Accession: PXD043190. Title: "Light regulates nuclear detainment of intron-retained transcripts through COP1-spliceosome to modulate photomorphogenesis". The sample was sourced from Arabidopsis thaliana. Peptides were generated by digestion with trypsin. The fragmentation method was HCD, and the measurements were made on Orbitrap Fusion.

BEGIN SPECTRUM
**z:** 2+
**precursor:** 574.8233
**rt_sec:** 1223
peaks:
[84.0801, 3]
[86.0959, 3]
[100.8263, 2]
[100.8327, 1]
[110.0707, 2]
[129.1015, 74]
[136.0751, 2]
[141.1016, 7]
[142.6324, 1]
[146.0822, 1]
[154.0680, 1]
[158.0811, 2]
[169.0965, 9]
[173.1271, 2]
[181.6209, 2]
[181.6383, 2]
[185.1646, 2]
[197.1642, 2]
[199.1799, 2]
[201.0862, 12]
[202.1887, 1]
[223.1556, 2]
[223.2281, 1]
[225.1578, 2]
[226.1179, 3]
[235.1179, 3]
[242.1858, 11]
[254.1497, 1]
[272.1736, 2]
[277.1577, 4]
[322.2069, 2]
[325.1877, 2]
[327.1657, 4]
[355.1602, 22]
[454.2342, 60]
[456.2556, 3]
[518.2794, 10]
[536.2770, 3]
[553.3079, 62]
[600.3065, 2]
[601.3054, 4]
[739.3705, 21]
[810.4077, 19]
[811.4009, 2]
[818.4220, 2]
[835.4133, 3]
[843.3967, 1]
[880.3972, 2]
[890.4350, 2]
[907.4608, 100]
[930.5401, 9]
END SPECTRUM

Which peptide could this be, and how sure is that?
- LKPAGEPPSPR (firm)

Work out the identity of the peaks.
{"y2": 272.17, "y4": 456.26, "y5": 553.31, "y5 2+": 277.16, "y7": 739.37, "y8": 810.41, "y9": 907.46, "y9 2+": 454.23, "y10 2+": 518.28, "b2": 242.19, "y5-NH3": 536.28, "y9-NH3": 890.44, "b2-NH3": 225.16, "int(PA-CO)": 141.10, "int(PA)": 169.10, "int(PAG)": 226.12, "int(PAGE)": 355.16, "imm(K-NH3)": 84.08, "imm(L/I)": 86.10}

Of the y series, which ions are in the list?
y2, y4, y5, y7, y8, y9 and y10.

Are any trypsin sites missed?
Zero missed sites.

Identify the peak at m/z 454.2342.
You are looking at y9 2+ at m/z 454.2342, which corresponds to the last 9 residues (PAGEPPSPR), charge 2+.

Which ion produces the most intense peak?
mz=907.4608; ion=y9; description=the last 9 residues (PAGEPPSPR), charge 1+